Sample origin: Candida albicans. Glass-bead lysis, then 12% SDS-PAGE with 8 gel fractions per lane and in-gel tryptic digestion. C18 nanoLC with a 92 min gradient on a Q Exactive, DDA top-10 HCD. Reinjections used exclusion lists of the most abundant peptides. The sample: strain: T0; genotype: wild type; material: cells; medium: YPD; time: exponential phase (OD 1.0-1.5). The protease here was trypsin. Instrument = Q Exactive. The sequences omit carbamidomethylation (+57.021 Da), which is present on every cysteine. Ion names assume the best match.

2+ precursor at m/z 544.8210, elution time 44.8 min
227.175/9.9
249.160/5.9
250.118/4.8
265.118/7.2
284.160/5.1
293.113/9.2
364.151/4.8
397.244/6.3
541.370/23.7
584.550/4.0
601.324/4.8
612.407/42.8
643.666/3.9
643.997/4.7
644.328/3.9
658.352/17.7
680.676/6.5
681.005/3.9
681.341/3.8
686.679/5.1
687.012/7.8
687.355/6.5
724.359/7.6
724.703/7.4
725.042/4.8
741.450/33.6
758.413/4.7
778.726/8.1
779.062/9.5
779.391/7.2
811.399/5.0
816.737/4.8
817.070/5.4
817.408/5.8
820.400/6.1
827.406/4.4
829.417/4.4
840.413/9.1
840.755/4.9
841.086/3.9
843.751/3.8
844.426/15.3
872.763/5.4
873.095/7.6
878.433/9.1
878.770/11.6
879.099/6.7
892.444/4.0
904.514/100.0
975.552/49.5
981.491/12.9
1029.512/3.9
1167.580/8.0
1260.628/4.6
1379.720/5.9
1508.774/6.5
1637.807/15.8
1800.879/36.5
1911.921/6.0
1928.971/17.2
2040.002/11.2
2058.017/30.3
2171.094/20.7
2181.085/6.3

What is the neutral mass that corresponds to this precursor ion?
(m/z − 1.00728) × 2 = 1087.627 Da.

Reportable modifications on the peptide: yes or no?
No, none to report.

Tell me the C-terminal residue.
The residue is lysine (K).

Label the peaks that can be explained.
364.151 [int(AYE)]; 541.370 [y5+]; 612.407 [y6+]; 741.450 [y7+]; 758.413 [b7+]; 904.514 [y8+]; 975.552 [y9+]

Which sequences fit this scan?
#1 IAYEAPLLAK (0.99)

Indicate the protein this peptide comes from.
Small ribosomal subunit protein mS35 (CAALFM_C103280WA, Q5AI30), residues 136 to 145.

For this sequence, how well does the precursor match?
The calculated value is m/z 544.8211, and the resulting error is -0.3 ppm.

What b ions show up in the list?
b7.

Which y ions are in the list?
y5, y6, y7, y8 and y9.